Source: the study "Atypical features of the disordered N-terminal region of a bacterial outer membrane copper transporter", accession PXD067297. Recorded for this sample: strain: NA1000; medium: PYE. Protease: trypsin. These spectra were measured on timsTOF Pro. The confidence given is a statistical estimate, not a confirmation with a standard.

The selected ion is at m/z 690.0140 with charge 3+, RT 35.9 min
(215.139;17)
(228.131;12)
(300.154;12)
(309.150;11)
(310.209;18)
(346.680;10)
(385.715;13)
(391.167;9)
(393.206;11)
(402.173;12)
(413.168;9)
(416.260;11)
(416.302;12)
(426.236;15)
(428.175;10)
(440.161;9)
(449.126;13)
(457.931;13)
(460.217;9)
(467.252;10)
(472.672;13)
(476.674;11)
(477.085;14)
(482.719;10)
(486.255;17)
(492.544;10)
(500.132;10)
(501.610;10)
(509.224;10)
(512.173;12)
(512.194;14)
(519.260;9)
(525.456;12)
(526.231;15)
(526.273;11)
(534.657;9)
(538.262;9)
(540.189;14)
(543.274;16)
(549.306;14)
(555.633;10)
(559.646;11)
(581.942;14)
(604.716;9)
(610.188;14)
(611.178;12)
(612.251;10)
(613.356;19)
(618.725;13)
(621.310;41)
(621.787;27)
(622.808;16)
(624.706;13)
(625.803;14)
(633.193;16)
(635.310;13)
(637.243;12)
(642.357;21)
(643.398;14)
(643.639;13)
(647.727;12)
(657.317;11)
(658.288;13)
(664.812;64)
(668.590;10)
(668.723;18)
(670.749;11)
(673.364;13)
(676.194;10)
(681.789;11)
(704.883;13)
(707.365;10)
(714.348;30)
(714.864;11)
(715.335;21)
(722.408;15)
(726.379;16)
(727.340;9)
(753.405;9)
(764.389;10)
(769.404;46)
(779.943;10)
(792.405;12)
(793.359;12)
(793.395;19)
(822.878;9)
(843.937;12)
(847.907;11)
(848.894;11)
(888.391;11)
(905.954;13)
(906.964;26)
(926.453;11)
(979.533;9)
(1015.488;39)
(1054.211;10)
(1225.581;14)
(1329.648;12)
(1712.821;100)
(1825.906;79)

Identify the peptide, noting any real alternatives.
ELLEGVVSPENMPTGDRPK (high, 99%)

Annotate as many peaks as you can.
215.14 [a2]; 300.15 [internal LEG]; 385.72 [y7++]; 428.18 [internal SPEN]; 467.25 [b4-H2O]; 621.31 [y11++]; 664.81 [y12++]; 673.36 [y6]; 714.35 [y13++]; 722.41 [b7-H2O]; 792.41 [y15++]; 847.91 [y16-H2O++]; 1015.49 [y9]; 1712.82 [y16]; 1825.91 [y17]

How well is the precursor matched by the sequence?
Error -5.1 ppm vs. calculated m/z 690.0175.

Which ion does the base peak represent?
The signal at m/z 1712.821 corresponds to y16, namely the last 16 residues (EGVVSPENMPTGDRPK), charge 1+.

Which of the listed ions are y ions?
y6, y7, y9, y11, y12, y13, y15, y16 and y17.

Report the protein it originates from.
Pseudouridine synthase (CCNA_00230, A0A0H3C6A3), residues 260 to 278.